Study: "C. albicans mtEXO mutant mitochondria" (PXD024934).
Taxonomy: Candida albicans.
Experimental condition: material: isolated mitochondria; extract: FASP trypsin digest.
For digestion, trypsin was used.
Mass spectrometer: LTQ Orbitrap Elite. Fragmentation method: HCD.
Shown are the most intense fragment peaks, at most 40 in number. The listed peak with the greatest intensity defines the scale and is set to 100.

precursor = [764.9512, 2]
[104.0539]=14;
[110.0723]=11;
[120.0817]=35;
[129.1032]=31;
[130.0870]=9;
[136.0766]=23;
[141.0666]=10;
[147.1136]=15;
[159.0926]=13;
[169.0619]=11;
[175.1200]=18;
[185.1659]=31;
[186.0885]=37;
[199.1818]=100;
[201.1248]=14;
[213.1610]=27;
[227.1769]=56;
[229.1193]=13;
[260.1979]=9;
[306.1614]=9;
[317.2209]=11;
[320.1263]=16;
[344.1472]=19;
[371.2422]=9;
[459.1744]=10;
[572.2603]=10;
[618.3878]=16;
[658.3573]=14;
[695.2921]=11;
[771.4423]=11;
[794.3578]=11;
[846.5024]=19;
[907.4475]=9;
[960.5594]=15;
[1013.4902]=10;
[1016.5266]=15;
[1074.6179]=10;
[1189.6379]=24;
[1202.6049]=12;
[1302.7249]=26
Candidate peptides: {"IIIDDIDISTLGLK": "99%"}
Modified residues: none | Molecular formula: C69H121N15O23 | Share of listed intensity explained: 46% | Cleavages seen: 8 of 13 | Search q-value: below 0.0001 | Source protein: ATP-binding cassette transporter (YOR1, A0A1D8PIM2) | Position in protein: 1253-1266 | Protein's organism: Candida albicans | Measured neutral mass: 1527.888 Da | Stretches of unproven order: D5-I6, D7-I8, S9-L11
Annotation: [(129.1032, "y1-H2O"), (130.0870, "y1-NH3"), (147.1136, "y1"), (199.1818, "a2"), (227.1769, "b2"), (260.1979, "y2"), (317.2209, "y3"), (344.1472, "int. IDD"), (459.1744, "int. DDID"), (618.3878, "y6"), (846.5024, "y8"), (1074.6179, "y10"), (1189.6379, "y11"), (1302.7249, "y12")]